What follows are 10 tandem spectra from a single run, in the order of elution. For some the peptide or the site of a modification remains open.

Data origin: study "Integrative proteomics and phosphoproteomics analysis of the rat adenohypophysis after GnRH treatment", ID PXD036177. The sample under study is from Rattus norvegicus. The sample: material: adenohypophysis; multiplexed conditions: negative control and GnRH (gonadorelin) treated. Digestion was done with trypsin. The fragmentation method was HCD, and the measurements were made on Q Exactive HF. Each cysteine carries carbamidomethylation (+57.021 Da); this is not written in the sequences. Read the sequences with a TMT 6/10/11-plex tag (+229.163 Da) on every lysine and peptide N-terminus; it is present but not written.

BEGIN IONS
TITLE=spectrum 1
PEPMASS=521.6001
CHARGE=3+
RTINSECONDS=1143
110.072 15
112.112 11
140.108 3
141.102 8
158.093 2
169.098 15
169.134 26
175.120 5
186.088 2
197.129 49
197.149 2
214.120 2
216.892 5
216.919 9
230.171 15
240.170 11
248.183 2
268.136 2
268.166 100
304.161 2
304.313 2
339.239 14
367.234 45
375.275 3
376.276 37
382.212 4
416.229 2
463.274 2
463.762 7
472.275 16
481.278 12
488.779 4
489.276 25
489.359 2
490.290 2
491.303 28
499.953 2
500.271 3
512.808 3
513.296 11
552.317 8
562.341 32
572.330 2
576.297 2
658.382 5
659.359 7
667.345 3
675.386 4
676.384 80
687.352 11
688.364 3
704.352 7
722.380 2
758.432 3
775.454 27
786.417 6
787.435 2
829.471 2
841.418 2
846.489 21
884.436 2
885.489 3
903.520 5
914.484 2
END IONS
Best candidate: M[Oxidation]MTLHQQCIR
Certainty: medium, 70%
Could also be: MM[Oxidation]TLHQQCIR (very low, 20%)
The peaks do not settle the modification site.
Fragment assignments under the best match: y1 175.12; y4 576.30; y5 704.35; y6 841.42; b4 722.38; y1-NH3 158.09; b4-CH4SO 658.38; p-CH4SO+++ 500.27; immonium H 110.07; tag ion 230.17

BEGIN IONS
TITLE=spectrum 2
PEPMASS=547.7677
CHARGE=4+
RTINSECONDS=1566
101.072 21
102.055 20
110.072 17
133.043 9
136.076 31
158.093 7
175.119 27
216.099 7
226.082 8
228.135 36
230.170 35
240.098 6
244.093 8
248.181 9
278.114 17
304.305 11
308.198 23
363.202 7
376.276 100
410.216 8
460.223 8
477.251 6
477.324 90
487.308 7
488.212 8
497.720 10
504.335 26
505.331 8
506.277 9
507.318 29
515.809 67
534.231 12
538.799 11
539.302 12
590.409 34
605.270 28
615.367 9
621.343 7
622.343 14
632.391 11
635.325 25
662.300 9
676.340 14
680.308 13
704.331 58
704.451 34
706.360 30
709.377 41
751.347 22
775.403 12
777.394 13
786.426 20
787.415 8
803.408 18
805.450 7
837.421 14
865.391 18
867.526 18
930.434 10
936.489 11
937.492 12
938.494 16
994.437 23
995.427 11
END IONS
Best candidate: FEEAATTCCEQQQK
Certainty: high, 99%
Fragment assignments: y1 376.28; y2 504.34; y3 632.39; y7++ 605.27; b2 506.28; b3 635.33; b4 706.36; b5 777.39; y2-NH3 487.31; y3-NH3 615.37; immonium Q 101.07; immonium E 102.06; immonium C(cam) 133.04; tag ion 230.17

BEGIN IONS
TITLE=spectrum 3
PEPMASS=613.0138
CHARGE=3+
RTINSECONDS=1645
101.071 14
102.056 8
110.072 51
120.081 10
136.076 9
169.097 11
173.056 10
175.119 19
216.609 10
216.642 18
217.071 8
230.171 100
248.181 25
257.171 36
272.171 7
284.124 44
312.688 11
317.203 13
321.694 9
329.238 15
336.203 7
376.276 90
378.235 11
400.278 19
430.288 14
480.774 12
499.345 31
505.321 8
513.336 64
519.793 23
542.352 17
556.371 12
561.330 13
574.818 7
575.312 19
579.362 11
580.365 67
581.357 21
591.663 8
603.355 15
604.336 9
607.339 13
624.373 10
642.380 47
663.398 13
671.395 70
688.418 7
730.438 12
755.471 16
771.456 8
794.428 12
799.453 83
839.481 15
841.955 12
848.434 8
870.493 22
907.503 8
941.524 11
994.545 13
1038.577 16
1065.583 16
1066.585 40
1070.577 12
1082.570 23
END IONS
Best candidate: VAVGDQPADIEHK
Certainty: high, 99%
Fragment assignments: y1 376.28; y2 513.34; y2++ 257.17; y3 642.38; y3++ 321.69; y4 755.47; y4++ 378.24; y5 870.49; y6 941.52; y7 1038.58; y7++ 519.79; b1 329.24; b2 400.28; b3 499.35; b4 556.37; b5 671.40; b6 799.45; b9 1082.57; y3-H2O 624.37; y3-H2O++ 312.69; y8-H2O++ 574.82; y8-NH3++ 575.31; a6 771.46; p-NH3+++ 607.34; internal PA 169.10; internal GD 173.06; internal PAD 284.12; immonium Q 101.07; immonium E 102.06; immonium H 110.07; tag ion 230.17

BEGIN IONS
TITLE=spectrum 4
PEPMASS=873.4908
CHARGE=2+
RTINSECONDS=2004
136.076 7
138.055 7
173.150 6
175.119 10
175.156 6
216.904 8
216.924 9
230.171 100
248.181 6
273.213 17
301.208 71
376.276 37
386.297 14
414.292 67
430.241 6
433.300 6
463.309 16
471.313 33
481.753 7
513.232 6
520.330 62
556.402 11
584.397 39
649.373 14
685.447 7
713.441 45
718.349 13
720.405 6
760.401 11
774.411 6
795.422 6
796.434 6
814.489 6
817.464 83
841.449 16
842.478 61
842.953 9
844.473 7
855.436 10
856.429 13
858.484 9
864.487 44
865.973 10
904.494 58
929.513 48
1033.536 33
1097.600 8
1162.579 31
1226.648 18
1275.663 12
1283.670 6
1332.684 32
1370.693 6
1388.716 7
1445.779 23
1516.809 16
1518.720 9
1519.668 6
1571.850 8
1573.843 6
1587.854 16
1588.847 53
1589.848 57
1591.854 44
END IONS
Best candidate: ALGLEESPAEGSK
Certainty: high, 99%
Fragment assignments: y1 376.28; y2 463.31; y3 520.33; y4 649.37; y5 720.41; y6 817.46; y7 904.49; y8 1033.54; y9 1162.58; y10 1275.66; y11 1332.68; y12 1445.78; b1 301.21; b2 414.29; b3 471.31; b4 584.40; b5 713.44; b6 842.48; b7 929.51; b9 1097.60; b10 1226.65; b11 1283.67; b12 1370.69; a1 273.21; a2 386.30; a4 556.40; a5 685.45; a6 814.49; p-H2O++ 864.49; tag ion 230.17

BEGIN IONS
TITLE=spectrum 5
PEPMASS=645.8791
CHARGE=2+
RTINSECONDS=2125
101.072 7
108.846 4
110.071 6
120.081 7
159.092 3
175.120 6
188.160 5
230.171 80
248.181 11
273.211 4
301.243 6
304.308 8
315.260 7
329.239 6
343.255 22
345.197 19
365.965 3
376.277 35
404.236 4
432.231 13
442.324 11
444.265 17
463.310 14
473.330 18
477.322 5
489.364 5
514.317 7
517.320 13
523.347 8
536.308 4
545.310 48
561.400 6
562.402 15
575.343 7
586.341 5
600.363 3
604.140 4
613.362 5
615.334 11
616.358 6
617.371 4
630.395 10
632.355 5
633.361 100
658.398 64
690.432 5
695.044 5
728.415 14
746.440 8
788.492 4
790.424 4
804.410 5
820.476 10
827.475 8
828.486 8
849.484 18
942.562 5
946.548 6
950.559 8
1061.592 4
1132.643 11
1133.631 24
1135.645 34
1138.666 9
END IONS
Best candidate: DSLIPCK
Certainty: high, 99%
Fragment assignments: y1 376.28; y2 536.31; y3 633.36; y4 746.44; b1 345.20; b2 432.23; b3 545.31; b4 658.40; a2 404.24; a3 517.32; tag ion 230.17

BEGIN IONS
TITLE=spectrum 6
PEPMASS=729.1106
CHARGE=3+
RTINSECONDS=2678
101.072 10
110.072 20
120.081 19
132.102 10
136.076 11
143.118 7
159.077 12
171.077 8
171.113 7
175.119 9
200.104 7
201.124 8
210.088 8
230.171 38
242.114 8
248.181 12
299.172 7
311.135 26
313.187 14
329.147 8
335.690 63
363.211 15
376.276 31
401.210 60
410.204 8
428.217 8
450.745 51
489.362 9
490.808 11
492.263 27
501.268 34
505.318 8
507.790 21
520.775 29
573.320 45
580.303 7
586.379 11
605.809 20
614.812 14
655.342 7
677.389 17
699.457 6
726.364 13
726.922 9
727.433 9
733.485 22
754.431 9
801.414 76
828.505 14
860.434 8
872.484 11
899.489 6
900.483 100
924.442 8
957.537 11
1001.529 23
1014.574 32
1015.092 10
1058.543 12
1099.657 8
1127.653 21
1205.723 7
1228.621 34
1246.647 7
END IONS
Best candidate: HANAKPFEVPFLK
Certainty: fairly high, 90%
Fragment assignments: y1 376.28; y2 489.36; y4 733.49; y8 1205.72; b5++ 490.81; b8++ 677.39; b9++ 726.92; immonium H 110.07; immonium F 120.08; tag ion 230.17

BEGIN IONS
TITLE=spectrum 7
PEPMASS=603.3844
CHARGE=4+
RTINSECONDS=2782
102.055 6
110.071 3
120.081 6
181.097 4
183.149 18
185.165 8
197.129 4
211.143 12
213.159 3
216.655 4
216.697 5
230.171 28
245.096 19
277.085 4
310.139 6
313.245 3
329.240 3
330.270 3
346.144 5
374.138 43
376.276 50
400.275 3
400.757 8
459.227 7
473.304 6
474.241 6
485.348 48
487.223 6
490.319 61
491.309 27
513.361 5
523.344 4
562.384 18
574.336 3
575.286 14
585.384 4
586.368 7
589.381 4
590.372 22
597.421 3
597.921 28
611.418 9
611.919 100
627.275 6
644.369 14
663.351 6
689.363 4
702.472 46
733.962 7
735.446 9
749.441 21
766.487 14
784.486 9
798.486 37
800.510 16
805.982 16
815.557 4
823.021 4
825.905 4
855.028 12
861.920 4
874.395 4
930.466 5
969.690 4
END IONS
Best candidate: VAIVKPGVPM[Oxidation]EIVLNK
Certainty: high, 99%
Fragment assignments: y1 376.28; y2 490.32; y4 702.47; y5 815.56; b1 329.24; b2 400.28; b3 513.36; b5 969.69; b5++ 485.35; b7++ 562.38; b8++ 611.92; b10++ 733.96; b11++ 798.49; b12++ 855.03; internal IV-CO 185.17; internal VP 197.13; internal IV 213.16; internal PM[Oxidation] 245.10; internal M[Oxidation]E 277.09; internal PM[Oxidation]E 374.14; internal PM[Oxidation]EI 487.22; immonium E 102.06; tag ion 230.17

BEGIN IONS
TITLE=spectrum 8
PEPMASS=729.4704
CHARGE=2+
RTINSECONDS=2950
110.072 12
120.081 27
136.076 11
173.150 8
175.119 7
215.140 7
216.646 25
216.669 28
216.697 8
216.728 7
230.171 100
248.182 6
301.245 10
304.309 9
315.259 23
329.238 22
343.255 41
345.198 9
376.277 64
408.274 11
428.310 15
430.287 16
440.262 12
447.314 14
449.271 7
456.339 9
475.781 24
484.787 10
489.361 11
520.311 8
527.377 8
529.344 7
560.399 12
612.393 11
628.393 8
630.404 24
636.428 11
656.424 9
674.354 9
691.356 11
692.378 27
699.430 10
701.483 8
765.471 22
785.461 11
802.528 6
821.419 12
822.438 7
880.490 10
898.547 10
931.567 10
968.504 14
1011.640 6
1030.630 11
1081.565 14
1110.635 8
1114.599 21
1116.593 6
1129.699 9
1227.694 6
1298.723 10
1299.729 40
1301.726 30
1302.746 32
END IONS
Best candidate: VVVEELLAK
Certainty: high, 99%
Fragment assignments: y1 376.28; y2 447.31; y3 560.40; y5 802.53; y6 931.57; y7 1030.63; y8 1129.70; b1 329.24; b2 428.31; b3 527.38; b4 656.42; b5 785.46; b6 898.55; b7 1011.64; y2-NH3 430.29; a1 301.25; tag ion 230.17

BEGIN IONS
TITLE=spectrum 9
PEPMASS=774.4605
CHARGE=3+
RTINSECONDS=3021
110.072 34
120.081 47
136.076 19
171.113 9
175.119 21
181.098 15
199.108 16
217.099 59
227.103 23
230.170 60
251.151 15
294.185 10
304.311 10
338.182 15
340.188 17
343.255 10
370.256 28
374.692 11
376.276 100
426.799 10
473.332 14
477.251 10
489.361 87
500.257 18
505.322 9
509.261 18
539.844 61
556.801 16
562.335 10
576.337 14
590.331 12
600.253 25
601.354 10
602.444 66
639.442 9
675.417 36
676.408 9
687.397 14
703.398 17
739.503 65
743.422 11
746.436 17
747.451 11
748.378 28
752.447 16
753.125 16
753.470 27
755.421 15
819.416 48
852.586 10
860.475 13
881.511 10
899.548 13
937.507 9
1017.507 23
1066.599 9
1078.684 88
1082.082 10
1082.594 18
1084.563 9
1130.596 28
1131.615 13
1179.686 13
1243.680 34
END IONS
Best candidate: EELM[Oxidation]APTLLPELHLLK
Certainty: high, 99%
Fragment assignments: y1 376.28; y2 489.36; y3 602.44; y4 739.50; y4++ 370.26; y5 852.59; y5++ 426.80; y7 1078.68; y7++ 539.84; b4 748.38; b5 819.42; b7 1017.51; b8 1130.60; b9 1243.68; b8-CH4SO 1066.60; b9-CH4SO 1179.69; p-CH4SO+++ 753.13; internal PT-CO 171.11; internal PT-H2O 181.10; internal PT 199.11; internal PE 227.10; internal LH 251.15; internal LPE 340.19; internal PELHL 590.33; immonium H 110.07; tag ion 230.17

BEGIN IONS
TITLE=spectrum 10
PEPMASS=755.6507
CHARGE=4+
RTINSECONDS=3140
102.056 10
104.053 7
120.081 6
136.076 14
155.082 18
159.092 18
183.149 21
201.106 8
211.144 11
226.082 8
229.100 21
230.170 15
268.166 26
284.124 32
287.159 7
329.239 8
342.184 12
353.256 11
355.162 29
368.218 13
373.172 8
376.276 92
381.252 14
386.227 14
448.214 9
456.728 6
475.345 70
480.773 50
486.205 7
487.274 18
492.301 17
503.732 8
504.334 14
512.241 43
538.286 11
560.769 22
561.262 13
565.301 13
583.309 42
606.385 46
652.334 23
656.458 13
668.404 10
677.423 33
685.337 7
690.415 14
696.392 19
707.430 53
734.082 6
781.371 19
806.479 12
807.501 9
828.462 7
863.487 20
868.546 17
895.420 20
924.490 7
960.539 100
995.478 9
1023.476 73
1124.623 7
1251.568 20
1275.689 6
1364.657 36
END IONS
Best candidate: VYCENQPMLPIGLSDIPGEAMVK
Certainty: high, 99%
Fragment assignments: y1 376.28; y2 475.35; y3 606.39; y4 677.42; y6 863.49; y7 960.54; y7++ 480.77; y10 1275.69; y14++ 828.46; b1 329.24; b2 492.30; b3 652.33; b4 781.37; b5 895.42; b6 1023.48; b8 1251.57; b9 1364.66; a6 995.48; internal PG 155.08; internal LP-CO 183.15; internal PM-CO 201.11; internal LP 211.14; internal PM 229.10; internal PIG 268.17; internal PGE 284.12; internal PML 342.18; internal PGEA 355.16; internal GLSD 373.17; internal LPIG 381.25; internal PGEAM 486.21; internal PIGLSD 583.31; immonium E 102.06; immonium M 104.05; immonium Y 136.08; tag ion 230.17